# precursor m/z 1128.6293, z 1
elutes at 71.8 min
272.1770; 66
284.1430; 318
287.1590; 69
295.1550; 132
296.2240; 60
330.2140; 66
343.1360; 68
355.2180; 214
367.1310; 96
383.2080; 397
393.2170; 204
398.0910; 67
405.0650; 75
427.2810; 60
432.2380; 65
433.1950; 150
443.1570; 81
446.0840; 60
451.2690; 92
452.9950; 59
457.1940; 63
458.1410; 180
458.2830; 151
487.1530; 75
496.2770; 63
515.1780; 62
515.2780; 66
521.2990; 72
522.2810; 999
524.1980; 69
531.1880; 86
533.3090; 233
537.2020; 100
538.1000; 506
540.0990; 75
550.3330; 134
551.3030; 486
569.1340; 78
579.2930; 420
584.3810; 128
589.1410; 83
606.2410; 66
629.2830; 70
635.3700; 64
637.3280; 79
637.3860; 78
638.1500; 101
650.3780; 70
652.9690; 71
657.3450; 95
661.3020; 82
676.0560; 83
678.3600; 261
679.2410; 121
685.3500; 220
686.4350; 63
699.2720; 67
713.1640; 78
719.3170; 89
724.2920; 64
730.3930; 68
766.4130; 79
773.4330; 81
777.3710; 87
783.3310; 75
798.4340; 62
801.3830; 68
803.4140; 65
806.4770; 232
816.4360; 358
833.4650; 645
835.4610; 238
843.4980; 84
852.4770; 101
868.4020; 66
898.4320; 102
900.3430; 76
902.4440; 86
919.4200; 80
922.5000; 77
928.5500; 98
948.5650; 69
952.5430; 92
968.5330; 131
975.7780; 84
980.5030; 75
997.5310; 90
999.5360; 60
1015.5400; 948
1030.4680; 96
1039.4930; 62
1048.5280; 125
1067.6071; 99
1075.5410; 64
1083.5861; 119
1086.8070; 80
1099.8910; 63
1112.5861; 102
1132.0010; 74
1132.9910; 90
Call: (pyro)-QALPWVRYI
How sure: firm
PTMs: cyclisation to pyroglutamate on the N-terminus; Error: +8.2 ppm; Cleavages seen: 5 of 8; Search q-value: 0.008
Annotation: {"y6": 833.4650, "a5": 551.3030, "b5": 579.2930, "b7-H2O": 816.4360, "b6": 678.3600, "y4-NH3": 533.3090, "b4": 393.2170, "y4": 550.3330, "y3": 451.2690, "b8": 997.5310, "b8-NH3": 980.5030}

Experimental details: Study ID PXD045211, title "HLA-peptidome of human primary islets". The sample derives from Homo sapiens. Sample conditions: material: pancreatic islets; clinical group: non-diabetic donor; treatment: none (untreated); extract: HLA class I-bound peptides (W6/32 immunoprecipitation). There was no protease digestion in this experiment. MS/MS acquired on timsTOF SCP.